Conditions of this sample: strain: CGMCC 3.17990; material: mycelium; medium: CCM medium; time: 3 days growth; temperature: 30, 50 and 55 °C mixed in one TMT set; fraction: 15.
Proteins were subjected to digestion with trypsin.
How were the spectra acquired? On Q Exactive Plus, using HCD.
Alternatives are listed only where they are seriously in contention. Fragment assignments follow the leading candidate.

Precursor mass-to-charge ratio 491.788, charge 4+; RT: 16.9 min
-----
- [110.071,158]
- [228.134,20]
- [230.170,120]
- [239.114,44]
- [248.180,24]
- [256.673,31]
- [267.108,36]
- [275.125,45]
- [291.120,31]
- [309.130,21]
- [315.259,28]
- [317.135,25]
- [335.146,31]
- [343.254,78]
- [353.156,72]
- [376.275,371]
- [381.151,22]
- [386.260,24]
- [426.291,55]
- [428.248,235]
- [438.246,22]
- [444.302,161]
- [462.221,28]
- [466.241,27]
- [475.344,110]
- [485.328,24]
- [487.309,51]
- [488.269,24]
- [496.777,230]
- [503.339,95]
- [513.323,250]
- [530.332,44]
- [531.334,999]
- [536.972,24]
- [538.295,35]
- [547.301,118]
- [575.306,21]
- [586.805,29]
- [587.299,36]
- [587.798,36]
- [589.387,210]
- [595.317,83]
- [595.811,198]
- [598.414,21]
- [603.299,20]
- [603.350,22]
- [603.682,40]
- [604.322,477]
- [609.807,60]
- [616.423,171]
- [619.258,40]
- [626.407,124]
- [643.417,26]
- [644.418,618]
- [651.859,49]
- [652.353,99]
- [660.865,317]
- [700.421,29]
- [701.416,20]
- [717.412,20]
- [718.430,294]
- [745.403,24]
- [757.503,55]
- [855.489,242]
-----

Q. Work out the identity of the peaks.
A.
376.275,y1 +K(tmt)
475.344,y2 +V
589.387,y3 +N
718.430,y4 +E
855.489,y5 +H
428.248,y5(2+)
496.777,y6(2+) +H
547.301,y7(2+) +T
604.322,y8(2+) +N
660.865,y9(2+) +I
717.412,y10(2+) +I
343.254,b1 +(tmt)-L
444.302,b2 +T
531.334,b3 +S
644.418,b4 +I
757.503,b5 +I
745.403,b11(2+)
700.421,y4-H2O
488.269,y6-NH3(2+)
538.295,y7-H2O(2+)
595.317,y8-H2O(2+)
595.811,y8-NH3(2+)
651.859,y9-H2O(2+)
652.353,y9-NH3(2+)
426.291,b2-H2O
513.323,b3-H2O
626.407,b4-H2O
315.259,a1
503.339,a3
616.423,a4
228.134,internal-IN
239.114,internal-TH
267.108,internal-HE
275.125,internal-HH
335.146,internal-NTH-H2O
353.156,internal-NTH
381.151,internal-HEN
466.241,internal-INTH
110.071,imm. H
230.170,whole tag

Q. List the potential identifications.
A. (tmt)-LTSIINTHHENVK(tmt)
Conf.: 0.99

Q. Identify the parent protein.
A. Glycerol-3-phosphate dehydrogenase [NAD(+)] (CTHT_0056030, G0SC59, Chaetomium thermophilum), residues 70 to 82.

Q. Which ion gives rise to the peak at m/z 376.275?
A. m/z: 376.275 | Ion: y1 | Description: the last residue (K), charge 1+

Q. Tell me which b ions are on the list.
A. b1, b2, b3, b4, b5 and b11.